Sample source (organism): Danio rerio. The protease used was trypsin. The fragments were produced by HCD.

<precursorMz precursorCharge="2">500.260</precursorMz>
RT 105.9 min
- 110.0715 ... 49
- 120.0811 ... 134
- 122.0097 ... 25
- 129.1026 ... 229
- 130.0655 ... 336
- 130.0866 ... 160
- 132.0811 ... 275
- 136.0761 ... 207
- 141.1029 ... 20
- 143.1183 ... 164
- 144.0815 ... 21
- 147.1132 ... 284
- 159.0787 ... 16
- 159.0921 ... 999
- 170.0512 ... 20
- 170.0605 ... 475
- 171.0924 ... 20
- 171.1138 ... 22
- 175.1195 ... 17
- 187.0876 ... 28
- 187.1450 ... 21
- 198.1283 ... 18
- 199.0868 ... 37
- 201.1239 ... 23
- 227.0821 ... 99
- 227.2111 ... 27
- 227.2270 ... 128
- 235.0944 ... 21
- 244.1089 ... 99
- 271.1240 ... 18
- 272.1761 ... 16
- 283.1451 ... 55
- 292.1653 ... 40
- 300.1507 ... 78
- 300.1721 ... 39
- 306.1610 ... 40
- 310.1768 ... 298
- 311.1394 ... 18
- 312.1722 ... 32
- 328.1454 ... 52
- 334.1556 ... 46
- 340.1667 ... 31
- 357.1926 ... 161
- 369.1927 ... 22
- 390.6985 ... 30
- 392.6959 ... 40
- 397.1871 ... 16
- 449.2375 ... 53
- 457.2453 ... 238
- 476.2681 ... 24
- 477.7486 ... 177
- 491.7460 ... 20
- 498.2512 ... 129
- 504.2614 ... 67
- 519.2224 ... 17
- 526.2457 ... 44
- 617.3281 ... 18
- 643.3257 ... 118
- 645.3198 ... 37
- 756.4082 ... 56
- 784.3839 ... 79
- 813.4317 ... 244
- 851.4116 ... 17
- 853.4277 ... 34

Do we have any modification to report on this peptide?
No modifications to list.

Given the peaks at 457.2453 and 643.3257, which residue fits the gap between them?
Spacing 186.0804 -> tryptophan (W), residue mass 186.0793.

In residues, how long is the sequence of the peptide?
7 residues.

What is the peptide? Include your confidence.
1) WGLWFYK [firm]

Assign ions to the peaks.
[(159.09, "W immonium"), (310.18, "y2"), (147.11, "y1"), (813.43, "y6"), (457.25, "y3"), (129.10, "y1-H2O"), (136.08, "Y immonium"), (143.12, "internal GL-CO"), (357.19, "b3"), (130.09, "y1-NH3"), (120.08, "F immonium"), (643.33, "y4"), (244.11, "b2"), (504.26, "internal GLWF"), (756.41, "y5"), (283.15, "internal FY-CO"), (334.16, "internal WF"), (292.17, "y2-H2O"), (306.16, "internal WF-CO"), (300.17, "internal LW"), (171.11, "internal GL"), (491.75, "precursor-NH3++"), (311.14, "internal FY"), (272.18, "internal LW-CO")]

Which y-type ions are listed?
y1, y2, y3, y4, y5 and y6.

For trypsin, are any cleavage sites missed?
Missed sites: 0.

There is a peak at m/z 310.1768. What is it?
m/z 310.1768 corresponds to y2, i.e. the last 2 residues (YK), charge 1+.